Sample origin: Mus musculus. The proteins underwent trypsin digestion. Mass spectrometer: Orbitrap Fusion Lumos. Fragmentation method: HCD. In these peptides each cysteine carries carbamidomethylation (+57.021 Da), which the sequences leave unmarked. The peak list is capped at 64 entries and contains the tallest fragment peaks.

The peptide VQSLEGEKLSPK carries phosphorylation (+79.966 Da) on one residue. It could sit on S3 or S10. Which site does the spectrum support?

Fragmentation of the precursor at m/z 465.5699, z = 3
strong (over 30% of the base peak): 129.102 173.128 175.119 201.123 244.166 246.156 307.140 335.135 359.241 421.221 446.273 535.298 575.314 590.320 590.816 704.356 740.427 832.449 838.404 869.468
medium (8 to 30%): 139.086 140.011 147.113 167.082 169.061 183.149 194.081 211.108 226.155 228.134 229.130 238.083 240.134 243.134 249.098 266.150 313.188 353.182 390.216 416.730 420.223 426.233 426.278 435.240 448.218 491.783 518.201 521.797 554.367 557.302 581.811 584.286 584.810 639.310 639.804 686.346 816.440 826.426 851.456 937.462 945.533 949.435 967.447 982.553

The modification lies on S10, hence VQSLEGEKLS(ph)PK. The signal assigned to y7 at 838.404 and y8 at 967.447 is compatible with S10 and not with S3.

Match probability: 99%
Explained peaks: 129.10 -> y1-H2O; 147.11 -> y1; 211.11 -> b2-NH3; 226.16 -> y2-H2O; 228.13 -> b2; 244.17 -> y2; 313.19 -> y3-H3PO4; 435.24 -> y8-H3PO4++; 491.78 -> y9-H3PO4++; 535.30 -> y10-H3PO4++; 554.37 -> y5-H3PO4; 584.29 -> y10++; 639.31 -> y11-H2O++; 639.80 -> y11-NH3++; 740.43 -> y7-H3PO4; 838.40 -> y7; 869.47 -> y8-H3PO4; 949.44 -> y8-H2O; 967.45 -> y8; 982.55 -> y9-H3PO4